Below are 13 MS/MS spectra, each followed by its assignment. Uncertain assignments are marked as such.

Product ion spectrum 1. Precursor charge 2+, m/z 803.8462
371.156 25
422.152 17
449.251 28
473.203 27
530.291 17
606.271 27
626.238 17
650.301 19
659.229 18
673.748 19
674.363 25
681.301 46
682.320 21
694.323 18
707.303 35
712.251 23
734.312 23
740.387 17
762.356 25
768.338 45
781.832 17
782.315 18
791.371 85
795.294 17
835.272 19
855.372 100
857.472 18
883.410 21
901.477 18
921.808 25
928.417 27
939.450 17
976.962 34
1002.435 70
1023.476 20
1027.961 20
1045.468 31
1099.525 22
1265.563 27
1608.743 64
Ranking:
1. DLDNFFSSPM[Oxidation]DFR (90%)
Explained peaks:
681.30,y5
734.31,b6-H2O
768.34,y6
791.37,y7-CH4SO
855.37,y7
1002.44,y8

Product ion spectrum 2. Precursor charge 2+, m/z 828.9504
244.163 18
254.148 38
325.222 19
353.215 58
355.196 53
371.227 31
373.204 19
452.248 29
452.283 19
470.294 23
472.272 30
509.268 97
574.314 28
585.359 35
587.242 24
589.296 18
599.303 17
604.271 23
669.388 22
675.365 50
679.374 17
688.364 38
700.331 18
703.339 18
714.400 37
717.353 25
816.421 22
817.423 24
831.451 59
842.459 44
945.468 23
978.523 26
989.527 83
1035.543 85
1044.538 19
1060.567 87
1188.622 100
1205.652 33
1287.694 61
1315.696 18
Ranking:
1. [Gln->pyro-Glu]-QVLQGLGFGVTGALDAK (90%)
Explained peaks:
452.25,b4
509.27,b5
574.31,y6
675.37,y7
679.37,b7
831.45,y9
978.52,y10
1035.54,y11
1188.62,y13-NH3
1205.65,y13
1315.70,y14-H2O

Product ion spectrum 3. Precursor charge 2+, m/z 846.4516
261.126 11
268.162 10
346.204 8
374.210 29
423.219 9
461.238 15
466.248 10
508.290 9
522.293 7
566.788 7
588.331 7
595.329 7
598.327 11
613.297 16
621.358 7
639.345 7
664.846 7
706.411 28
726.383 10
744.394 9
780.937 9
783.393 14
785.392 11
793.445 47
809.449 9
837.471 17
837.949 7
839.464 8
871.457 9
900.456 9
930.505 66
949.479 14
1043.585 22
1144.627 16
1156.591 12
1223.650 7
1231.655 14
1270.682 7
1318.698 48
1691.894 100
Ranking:
1. [Acetyl]-AFLSSTLHSLGIFEK (99%)
Explained peaks:
261.13,b2
374.21,b3
423.22,y3
461.24,b4
522.29,y9^2
706.41,y6
744.39,b7-H2O
780.94,y14-H2O^2
793.45,y7
837.95,prec-NH3^2
930.51,y8
1043.59,y9
1144.63,y10
1156.59,b11
1231.66,y11
1318.70,y12
1691.89,prec

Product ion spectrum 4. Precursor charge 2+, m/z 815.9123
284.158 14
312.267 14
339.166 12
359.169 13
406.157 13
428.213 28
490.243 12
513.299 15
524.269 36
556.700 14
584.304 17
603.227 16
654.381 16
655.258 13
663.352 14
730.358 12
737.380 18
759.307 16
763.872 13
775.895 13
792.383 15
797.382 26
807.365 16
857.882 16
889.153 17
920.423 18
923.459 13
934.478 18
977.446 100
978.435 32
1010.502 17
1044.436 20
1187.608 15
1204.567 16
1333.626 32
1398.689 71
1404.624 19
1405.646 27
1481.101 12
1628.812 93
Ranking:
1. ILAENLGEATEDLDK (90%)
Explained peaks:
428.21,internal LAEN
490.24,y4
524.27,b5-NH3
654.38,b6
920.42,y8
977.45,y9
1204.57,y11
1333.63,y12
1404.62,y13

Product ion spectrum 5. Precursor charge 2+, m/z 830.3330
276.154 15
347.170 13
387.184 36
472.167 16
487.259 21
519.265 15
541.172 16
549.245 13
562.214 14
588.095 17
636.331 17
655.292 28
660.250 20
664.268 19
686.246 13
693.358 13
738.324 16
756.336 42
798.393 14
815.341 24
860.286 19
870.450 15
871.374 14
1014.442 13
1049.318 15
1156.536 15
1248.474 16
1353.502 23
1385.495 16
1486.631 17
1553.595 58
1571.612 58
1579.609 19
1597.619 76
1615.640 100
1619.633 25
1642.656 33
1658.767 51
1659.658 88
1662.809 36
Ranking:
1. HC[Carbamidomethyl]QDEHDSEIMMK (60%)
2. other (40%)
Explained peaks:
541.17,b4
1659.66,prec

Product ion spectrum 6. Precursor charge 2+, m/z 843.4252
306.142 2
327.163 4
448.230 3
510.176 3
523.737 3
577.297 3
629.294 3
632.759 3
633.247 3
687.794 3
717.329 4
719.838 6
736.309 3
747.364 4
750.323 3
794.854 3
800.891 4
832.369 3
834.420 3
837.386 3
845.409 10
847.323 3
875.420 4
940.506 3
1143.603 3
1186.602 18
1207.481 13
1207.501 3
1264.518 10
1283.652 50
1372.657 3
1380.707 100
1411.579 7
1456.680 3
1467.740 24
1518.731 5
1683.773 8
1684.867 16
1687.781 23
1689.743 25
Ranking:
1. AFSPPPTLQSQDELR (90%)
Explained peaks:
306.14,b3
747.36,y6
834.42,prec-H2O^2
875.42,y7
1186.60,y10
1283.65,y11
1380.71,y12
1467.74,y13

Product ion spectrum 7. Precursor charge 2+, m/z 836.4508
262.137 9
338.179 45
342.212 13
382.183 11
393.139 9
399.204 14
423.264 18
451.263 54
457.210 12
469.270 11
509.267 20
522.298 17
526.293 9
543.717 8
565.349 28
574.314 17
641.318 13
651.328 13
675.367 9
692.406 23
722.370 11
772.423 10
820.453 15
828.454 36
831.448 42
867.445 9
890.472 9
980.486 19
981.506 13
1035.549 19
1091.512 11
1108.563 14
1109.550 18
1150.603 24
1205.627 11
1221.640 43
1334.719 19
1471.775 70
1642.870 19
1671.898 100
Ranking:
1. SLHLIQESLEFIDK (99%)
Explained peaks:
262.14,y2
338.18,b3
451.26,b4
522.30,y4
651.33,y5
675.37,b6-NH3
692.41,b6
890.47,b8-H2O
980.49,y8
1091.51,y9-NH3
1108.56,y9
1150.60,b10
1221.64,y10
1334.72,y11
1471.78,y12

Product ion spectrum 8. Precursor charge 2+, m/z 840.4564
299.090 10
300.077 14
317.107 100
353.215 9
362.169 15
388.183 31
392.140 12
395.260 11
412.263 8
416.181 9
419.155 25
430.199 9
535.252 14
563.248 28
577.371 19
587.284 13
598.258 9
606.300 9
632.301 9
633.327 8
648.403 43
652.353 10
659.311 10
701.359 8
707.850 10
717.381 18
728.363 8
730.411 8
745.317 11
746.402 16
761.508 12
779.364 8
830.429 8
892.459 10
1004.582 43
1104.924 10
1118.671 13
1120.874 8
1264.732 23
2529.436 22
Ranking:
1. SNDVFIDQIAGFIIK (90%)
Explained peaks:
300.08,b3-NH3
317.11,b3
362.17,internal DVF
388.18,a4
416.18,b4
535.25,a5
563.25,b5
577.37,y5
648.40,y6
659.31,b6-NH3
1004.58,y9
1264.73,y11

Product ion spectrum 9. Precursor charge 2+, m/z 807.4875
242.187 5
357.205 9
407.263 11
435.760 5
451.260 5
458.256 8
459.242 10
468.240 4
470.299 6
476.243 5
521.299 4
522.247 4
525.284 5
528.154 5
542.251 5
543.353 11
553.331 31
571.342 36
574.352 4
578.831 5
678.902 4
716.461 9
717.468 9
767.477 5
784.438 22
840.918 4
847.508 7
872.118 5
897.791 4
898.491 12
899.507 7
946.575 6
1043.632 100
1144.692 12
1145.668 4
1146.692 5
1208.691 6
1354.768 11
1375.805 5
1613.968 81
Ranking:
1. LKDLTPVMPVIFIK (99%)
Explained peaks:
242.19,b2
407.26,y3
458.26,internal KDLT
470.30,b4
553.33,b5-H2O
571.34,b5
716.46,y6
767.48,b7
847.51,y7
898.49,b8
946.58,y8
1043.63,y9
1144.69,y10
1354.77,b12
1613.97,prec

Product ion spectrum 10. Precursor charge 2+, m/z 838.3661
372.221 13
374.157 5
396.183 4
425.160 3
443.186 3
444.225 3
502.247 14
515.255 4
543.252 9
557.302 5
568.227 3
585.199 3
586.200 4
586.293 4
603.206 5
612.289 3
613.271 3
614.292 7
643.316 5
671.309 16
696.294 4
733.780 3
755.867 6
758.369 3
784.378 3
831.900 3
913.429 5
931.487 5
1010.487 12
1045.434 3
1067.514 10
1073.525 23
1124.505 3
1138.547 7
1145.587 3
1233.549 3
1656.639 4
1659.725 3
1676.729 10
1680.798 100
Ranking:
1. EPSEC[Carbamidomethyl]PFAQQPEEK (90%)
Explained peaks:
425.16,b4-H2O
502.25,y4
585.20,b5-H2O
603.21,b5
612.29,y5-H2O
613.27,y5-NH3
758.37,y6
1073.53,y9
1233.55,y10

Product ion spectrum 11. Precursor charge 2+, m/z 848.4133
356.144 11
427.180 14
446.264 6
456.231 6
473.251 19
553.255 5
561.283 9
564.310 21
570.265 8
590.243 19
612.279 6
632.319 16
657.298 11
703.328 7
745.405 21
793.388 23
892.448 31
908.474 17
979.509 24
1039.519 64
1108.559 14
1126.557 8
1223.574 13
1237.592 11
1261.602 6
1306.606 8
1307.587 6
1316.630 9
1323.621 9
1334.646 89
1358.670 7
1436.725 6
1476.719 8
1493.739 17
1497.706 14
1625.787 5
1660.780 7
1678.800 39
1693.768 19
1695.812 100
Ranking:
1. YNATKSQVFDHETR (60%)
2. other (40%)
Explained peaks:
657.30,y5
793.39,b7
892.45,b8
1039.52,b9
1695.81,prec

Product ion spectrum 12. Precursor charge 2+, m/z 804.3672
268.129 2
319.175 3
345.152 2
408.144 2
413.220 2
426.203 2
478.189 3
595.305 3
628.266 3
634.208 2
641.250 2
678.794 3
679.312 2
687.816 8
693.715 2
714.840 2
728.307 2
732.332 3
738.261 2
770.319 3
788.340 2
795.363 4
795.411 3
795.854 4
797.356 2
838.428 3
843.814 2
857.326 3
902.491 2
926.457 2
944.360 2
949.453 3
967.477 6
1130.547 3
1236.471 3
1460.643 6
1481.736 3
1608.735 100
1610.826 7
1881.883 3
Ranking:
1. FSQDYEDKYLDGK (90%)
Explained peaks:
345.15,b3-H2O
478.19,b4
595.31,y5
641.25,b5
678.79,y11-NH3^2
795.36,prec-H2O^2
795.85,prec-NH3^2
838.43,y7
949.45,y8-H2O
967.48,y8
1130.55,y9
1460.64,y12

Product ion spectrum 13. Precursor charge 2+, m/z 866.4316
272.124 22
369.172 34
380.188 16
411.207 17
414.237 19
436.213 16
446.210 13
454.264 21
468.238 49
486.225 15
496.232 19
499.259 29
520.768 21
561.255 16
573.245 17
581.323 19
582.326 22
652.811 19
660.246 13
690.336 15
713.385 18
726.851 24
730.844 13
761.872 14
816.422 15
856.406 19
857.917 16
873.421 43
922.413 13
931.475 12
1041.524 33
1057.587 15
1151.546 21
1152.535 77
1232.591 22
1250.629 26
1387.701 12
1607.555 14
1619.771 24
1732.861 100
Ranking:
1. LPAAEVMFC[Carbamidomethyl]TLNTHK (90%)
Explained peaks:
272.12,internal AAE
369.17,internal PAAE
499.26,y4
581.32,b6
690.34,y11^2
713.39,y6
856.41,y7-NH3
857.92,prec-NH3^2
873.42,y7
1151.55,y9
1232.59,y10-H2O

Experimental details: The sample comes from Mus musculus. Digestion was done with trypsin. Spectrometer: timsTOF Pro. The peak lists were processed by MaxQuant, which moves fragments of known charge to their 1+ m/z.